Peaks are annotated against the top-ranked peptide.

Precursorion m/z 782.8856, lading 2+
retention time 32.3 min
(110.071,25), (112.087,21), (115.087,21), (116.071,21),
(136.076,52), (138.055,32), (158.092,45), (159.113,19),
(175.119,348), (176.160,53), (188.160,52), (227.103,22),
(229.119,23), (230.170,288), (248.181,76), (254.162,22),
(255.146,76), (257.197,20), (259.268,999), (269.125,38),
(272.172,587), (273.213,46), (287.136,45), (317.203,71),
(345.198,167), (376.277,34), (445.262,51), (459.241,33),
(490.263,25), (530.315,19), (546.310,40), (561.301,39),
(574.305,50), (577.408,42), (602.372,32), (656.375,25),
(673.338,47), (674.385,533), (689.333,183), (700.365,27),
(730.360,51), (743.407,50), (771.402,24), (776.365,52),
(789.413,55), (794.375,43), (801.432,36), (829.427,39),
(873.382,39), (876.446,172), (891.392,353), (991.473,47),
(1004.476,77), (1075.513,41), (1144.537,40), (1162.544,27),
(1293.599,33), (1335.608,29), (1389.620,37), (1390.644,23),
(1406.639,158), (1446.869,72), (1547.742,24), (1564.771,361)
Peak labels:
112.087 → Imm-R-NH3
158.092 → y1-NH3
175.119 → y1
230.170 → intact tag
287.136 → y2-NH3
317.203 → b1
445.262 → b2
490.263 → y4
546.310 → a3
561.301 → y5
574.305 → b3
656.375 → y6-H2O
674.385 → y6
689.333 → b4
771.402 → y7-H2O
776.365 → b5
789.413 → y7
873.382 → b6-H2O
876.446 → y8
891.392 → b6
991.473 → y9
1004.476 → b7
1075.513 → b8
1144.537 → b9-H2O
1162.544 → b9
1564.771 → precursor
Proposed peptide: (tmt)-SQEDSN(deam)LASVER
Probability correct: 0.99
Chemical formula: C60[13C]4H106N17[15N]O27
Calculated monoisotopic mass: 1563.7579 Da
Explained intensity: 49%
Protein: Uncharacterized FAD-linked oxidoreductase YvdP (yvdP, O06997)
Protein positions: 377-388
Organism: Bacillus subtilis

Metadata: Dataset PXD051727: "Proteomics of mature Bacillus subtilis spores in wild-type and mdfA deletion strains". Organism: Bacillus subtilis PY79. Sample conditions: strain: PY79; material: mature spores; extract: high pH reversed-phase peptide fraction; fraction: 1. enzyme=trypsin. The experiment used Orbitrap Fusion as its mass spectrometer.